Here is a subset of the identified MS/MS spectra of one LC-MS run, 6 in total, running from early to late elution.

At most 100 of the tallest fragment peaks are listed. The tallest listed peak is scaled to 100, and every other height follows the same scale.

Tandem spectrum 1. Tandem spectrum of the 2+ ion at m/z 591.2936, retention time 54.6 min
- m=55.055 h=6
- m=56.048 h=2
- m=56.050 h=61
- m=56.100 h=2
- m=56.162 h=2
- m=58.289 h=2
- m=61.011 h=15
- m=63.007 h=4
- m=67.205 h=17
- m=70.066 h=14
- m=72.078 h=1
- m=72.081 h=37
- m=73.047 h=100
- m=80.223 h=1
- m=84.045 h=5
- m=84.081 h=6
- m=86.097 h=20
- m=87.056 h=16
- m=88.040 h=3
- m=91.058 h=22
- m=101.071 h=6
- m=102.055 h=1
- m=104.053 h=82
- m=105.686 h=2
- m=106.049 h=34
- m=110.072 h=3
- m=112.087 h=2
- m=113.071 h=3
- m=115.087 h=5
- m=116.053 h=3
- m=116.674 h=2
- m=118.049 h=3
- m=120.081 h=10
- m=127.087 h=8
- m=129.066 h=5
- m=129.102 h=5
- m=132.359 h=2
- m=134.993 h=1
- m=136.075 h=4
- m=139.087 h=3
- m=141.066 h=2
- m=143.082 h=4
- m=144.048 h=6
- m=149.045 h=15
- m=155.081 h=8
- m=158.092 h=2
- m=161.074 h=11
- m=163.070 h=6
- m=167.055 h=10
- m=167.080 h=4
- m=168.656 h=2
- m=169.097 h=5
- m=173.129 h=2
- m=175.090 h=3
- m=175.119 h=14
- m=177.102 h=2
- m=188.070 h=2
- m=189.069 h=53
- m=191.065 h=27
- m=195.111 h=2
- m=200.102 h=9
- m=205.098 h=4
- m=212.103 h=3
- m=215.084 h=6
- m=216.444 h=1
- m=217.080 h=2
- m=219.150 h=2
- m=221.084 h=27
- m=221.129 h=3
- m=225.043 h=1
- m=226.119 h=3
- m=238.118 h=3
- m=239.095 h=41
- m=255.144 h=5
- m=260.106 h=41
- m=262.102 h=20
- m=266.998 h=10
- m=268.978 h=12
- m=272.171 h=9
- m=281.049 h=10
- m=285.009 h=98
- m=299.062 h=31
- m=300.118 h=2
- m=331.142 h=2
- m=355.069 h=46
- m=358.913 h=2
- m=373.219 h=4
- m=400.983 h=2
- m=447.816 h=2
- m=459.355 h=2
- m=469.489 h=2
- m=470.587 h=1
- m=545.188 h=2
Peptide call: MGAAMTFVTPR
Match confidence: 98%
Labelled peaks: imm M = 104.053; b(2) = 189.069; b(3) = 260.106; imm V = 72.081; imm P = 70.066; y(1) = 175.119; a(2) = 161.074; imm F = 120.081; GAA internal = 200.102; y(2) = 272.171; y(2)-NH3 = 255.144; y(3) = 373.219; b(4) = 331.142; imm R-NH3 = 112.087; y(1)-NH3 = 158.092

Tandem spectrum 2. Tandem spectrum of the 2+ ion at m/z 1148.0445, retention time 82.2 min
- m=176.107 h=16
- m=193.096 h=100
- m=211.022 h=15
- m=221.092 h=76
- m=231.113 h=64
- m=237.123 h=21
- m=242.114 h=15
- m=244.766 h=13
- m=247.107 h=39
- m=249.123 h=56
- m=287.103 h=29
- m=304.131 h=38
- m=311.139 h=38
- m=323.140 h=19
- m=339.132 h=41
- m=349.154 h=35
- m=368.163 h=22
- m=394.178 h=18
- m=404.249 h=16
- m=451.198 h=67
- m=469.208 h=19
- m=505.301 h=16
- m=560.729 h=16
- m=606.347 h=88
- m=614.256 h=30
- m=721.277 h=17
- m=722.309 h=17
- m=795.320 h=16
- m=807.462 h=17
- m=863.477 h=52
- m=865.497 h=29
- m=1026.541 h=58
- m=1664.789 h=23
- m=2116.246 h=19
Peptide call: GYFTYGTTTNYYGSITTSAVK
Match confidence: 90%
Labelled peaks: a(2) = 193.096; y(6) = 606.347; b(2) = 221.092; b(4)-H2O = 451.198; FT-H2O internal = 231.113; y(10) = 1026.541; FT internal = 249.123; y(9) = 863.477; YF internal = 311.139; b(5)-H2O = 614.256; b(3) = 368.163; b(4) = 469.208; y(5) = 505.301; y(4) = 404.249

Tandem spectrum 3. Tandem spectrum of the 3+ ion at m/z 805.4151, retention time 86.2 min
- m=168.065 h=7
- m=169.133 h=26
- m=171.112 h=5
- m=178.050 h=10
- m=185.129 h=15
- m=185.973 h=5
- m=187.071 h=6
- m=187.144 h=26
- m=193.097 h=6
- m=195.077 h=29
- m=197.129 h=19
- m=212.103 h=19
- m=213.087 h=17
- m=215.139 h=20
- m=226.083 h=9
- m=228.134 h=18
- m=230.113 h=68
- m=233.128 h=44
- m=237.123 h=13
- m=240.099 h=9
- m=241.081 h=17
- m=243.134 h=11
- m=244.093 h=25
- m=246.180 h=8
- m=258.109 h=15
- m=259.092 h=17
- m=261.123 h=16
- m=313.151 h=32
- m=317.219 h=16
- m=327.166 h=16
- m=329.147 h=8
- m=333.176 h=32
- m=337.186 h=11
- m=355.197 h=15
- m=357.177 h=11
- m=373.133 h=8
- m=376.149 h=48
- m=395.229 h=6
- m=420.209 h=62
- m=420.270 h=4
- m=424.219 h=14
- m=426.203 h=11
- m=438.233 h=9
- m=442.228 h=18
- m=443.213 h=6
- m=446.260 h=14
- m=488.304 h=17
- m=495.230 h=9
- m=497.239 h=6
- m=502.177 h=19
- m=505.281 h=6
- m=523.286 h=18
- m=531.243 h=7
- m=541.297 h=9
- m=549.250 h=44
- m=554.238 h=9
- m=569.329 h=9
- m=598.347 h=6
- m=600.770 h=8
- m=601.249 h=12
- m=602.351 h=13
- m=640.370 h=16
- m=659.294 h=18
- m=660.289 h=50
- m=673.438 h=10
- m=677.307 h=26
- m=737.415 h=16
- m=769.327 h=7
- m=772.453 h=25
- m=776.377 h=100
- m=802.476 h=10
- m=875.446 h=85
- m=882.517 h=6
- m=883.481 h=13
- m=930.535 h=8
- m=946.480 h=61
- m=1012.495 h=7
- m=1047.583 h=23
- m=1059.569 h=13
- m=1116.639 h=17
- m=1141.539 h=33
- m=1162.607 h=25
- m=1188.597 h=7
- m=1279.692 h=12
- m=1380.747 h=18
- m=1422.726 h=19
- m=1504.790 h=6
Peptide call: LTPVSASVVNEEEIAVVQESGEK
Match confidence: 99%
Labelled peaks: y(7) = 776.377; y(8) = 875.446; y(4) = 420.209; y(9) = 946.480; y(6)-NH3 = 660.289; y(5) = 549.250; y(3) = 333.176; a(2) = 187.144; y(6) = 677.307; b(2) = 215.139; b(2)-H2O = 197.129; NEEE internal = 502.177; y(6)-H2O = 659.294; VVNE internal = 442.228; b(8)-H2O = 737.415; PVSA internal = 355.197; y(10) = 1059.569; VQE internal = 357.177; b(6) = 569.329; PVSASV internal = 541.297; NEE internal = 373.133; y(5)-H2O = 531.243; EEIA internal = 443.213
Looks chimeric with: TSPYDFQGLGVEGLK/2 at m/z 805.91, with y(3) = 317.219; y(4) = 446.260; y(6) = 602.351; y(8) = 772.453; y(10) = 1047.583; y(11) = 1162.607; y(13) = 1422.726

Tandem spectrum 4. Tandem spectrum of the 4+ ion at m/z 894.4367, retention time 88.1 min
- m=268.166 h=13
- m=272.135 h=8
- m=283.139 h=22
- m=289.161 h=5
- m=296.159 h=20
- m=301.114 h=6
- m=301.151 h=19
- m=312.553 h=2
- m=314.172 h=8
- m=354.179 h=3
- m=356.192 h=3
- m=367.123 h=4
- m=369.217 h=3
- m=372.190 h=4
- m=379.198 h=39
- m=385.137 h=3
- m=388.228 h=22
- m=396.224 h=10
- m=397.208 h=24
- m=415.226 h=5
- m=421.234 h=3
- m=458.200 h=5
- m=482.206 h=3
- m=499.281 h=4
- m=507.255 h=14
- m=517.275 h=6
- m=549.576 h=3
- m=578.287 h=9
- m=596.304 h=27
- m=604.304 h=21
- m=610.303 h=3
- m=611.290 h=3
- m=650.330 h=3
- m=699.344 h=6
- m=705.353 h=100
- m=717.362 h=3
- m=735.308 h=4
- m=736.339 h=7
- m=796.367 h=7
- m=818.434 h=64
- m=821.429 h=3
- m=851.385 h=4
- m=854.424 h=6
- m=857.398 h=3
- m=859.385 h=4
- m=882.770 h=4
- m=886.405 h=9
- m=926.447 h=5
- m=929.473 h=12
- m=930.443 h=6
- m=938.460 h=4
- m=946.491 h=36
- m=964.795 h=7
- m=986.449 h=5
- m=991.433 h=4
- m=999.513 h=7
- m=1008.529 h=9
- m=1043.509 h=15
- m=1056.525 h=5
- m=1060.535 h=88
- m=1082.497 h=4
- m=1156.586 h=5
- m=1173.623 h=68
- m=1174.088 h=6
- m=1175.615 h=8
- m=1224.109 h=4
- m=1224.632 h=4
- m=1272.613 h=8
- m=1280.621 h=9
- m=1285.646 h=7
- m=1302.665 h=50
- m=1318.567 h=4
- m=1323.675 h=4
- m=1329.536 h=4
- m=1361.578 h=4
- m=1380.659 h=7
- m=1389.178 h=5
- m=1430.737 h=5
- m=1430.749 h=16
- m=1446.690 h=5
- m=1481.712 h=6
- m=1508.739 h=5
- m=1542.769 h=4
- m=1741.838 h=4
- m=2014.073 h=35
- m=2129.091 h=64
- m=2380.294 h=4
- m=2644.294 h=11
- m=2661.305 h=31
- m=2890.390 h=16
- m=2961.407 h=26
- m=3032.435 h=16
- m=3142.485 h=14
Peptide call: ELATQAANDTNTTDDRGEIQKEINQLTSEVNR
Match confidence: 99%
Labelled peaks: y(6) = 705.353; y(9) = 1060.535; y(10) = 1173.623; y(7) = 818.434; y(18) = 2129.091; y(11) = 1302.665; y(8) = 946.491; y(17) = 2014.073; y(23) = 2661.305; b(6)-H2O = 596.304; y(26) = 2961.407; b(4)-H2O = 397.208; ATQ-H2O internal = 283.139; y(3) = 388.228; y(5) = 604.304; b(3)-H2O = 296.159; ATQ internal = 301.151; y(12) = 1430.749; y(27) = 3032.435; y(25) = 2890.390; y(9)-NH3 = 1043.509; y(28)-H2O = 3142.485; y(16)++ = 929.473; y(23)-NH3 = 2644.294; y(22)++ = 1280.621; b(3) = 314.172; y(2)-NH3 = 272.135; y(11)-NH3 = 1285.646; y(4) = 517.275; AND internal = 301.114; DRGE internal = 458.200; y(2) = 289.161; b(4) = 415.226; y(10)-NH3 = 1156.586; y(18)-NH3++ = 1056.525; ATQA internal = 372.190; b(16)++ = 859.385; INQ internal = 356.192

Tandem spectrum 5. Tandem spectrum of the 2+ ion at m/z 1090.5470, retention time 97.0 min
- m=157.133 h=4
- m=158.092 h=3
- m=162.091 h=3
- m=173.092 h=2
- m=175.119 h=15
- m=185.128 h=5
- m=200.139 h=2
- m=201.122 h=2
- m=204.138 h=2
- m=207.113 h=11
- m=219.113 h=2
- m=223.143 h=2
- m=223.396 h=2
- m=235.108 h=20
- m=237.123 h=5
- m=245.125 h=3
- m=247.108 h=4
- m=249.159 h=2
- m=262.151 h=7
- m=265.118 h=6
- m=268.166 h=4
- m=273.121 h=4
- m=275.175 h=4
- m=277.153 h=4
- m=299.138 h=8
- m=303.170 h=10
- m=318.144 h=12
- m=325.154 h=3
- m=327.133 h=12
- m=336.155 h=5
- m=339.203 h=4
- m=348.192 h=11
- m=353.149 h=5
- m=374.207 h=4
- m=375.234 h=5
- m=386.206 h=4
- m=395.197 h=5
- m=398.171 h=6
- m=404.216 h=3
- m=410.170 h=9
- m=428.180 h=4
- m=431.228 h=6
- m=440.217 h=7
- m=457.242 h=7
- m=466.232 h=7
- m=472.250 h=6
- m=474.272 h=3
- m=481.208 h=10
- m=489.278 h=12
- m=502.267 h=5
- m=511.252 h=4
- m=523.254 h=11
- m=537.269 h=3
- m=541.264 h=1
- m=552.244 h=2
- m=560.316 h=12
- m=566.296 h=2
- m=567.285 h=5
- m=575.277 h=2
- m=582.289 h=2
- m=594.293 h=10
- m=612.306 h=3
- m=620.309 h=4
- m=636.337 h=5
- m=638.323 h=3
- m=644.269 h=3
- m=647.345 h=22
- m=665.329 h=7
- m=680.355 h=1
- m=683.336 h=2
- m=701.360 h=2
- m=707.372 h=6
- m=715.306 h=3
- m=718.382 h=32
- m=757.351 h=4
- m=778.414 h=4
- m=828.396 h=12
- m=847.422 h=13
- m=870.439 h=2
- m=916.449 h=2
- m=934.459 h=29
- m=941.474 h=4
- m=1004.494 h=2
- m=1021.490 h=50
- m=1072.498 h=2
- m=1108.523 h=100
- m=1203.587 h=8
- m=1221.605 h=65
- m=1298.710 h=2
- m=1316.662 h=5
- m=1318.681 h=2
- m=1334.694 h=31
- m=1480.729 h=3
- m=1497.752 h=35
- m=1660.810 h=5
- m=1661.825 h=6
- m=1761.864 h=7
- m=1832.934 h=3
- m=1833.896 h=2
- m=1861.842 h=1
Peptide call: YALATYYLLSSSEASANLSR
Match confidence: 99%
Labelled peaks: y(11) = 1108.523; y(12) = 1221.605; y(10) = 1021.490; y(14) = 1497.752; y(7) = 718.382; y(13) = 1334.694; y(9) = 934.459; y(6) = 647.345; b(2) = 235.108; y(1) = 175.119; y(8) = 847.422; YY internal = 327.133; y(4) = 489.278; y(5) = 560.316; ATY-H2O internal = 318.144; b(7)-H2O = 828.396; a(2) = 207.113; b(3) = 348.192; TYY-H2O internal = 410.170; YY-CO internal = 299.138; y(12)-H2O = 1203.587; YYL internal = 440.217; b(6)-H2O = 665.329; y(16) = 1761.864; y(2) = 262.151; y(15) M+1 = 1661.825; TY internal = 265.118; y(4)-NH3 = 472.250; y(3) = 375.234; AL internal = 185.128; TY-CO internal = 237.123; b(5)-H2O = 502.267; y(15) = 1660.810; ATY internal = 336.155; SAN internal = 273.121; YL internal = 277.153; TY-H2O internal = 247.108; b(8)-H2O = 941.474; SANL internal = 386.206; AL-CO internal = 157.133; TYY internal = 428.180; y(10)++ = 511.252; y(2)-NH3 = 245.125; y(14)-NH3 = 1480.729; y(1)-NH3 = 158.092; YL-CO internal = 249.159; b(6) = 683.336; y(9)-H2O = 916.449; AT internal = 173.092; LS internal = 201.122; y(7)-NH3 = 701.360; TYYL internal = 541.264

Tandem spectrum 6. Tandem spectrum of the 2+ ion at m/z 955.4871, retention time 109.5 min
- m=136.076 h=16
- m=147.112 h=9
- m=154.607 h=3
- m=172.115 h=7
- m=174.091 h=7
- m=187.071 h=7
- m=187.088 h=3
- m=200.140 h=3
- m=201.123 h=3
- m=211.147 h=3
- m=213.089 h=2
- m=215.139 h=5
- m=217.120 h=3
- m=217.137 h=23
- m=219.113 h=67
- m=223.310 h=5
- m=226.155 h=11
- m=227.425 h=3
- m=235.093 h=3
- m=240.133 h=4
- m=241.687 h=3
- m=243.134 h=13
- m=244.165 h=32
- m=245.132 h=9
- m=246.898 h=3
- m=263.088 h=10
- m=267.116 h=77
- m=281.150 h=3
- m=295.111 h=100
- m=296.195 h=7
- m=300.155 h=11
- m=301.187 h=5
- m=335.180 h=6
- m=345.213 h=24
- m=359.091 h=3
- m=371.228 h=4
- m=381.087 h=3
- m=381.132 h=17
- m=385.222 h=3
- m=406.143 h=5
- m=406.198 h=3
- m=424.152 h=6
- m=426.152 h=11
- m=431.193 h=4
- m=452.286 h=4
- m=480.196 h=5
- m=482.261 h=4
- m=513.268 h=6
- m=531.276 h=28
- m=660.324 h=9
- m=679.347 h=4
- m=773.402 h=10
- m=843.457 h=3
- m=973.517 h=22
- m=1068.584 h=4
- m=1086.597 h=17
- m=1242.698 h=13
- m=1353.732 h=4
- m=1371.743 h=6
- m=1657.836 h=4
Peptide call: YMMIEGVLSLLEGETPK
Match confidence: 99%
Labelled peaks: b(2) = 295.111; a(2) = 267.116; y(2) = 244.165; y(5) = 531.276; y(3) = 345.213; MI-CO internal = 217.137; y(9) = 973.517; y(10) = 1086.597; imm Y = 136.076; y(12) = 1242.698; IE internal = 243.134; IEG internal = 300.155; y(2)-H2O = 226.155; b(3) = 426.152; y(7) = 773.402; MM internal = 263.088; MI internal = 245.132; y(1) = 147.112; y(6) = 660.324; EG internal = 187.071; y(5)-H2O = 513.268; y(13) = 1371.743; IE-CO internal = 215.139; y(13)-H2O = 1353.732; y(10)-H2O = 1068.584; MIEG internal = 431.193; LS internal = 201.123; MM-CO internal = 235.093

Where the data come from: Sampled organism(s): Priestia megaterium NBRC 15308 = ATCC 14581. The study examines the expression of two isoleucyl-tRNA synthetase genes (ileS1, constitutive; ileS2, stress-induced and conferring mupirocin resistance) in Priestia megaterium. Cells were grown under control conditions and with mupirocin, and their proteomes were analysed. The peptides come from proteins digested with trypsin. The instrument used was Q Exactive.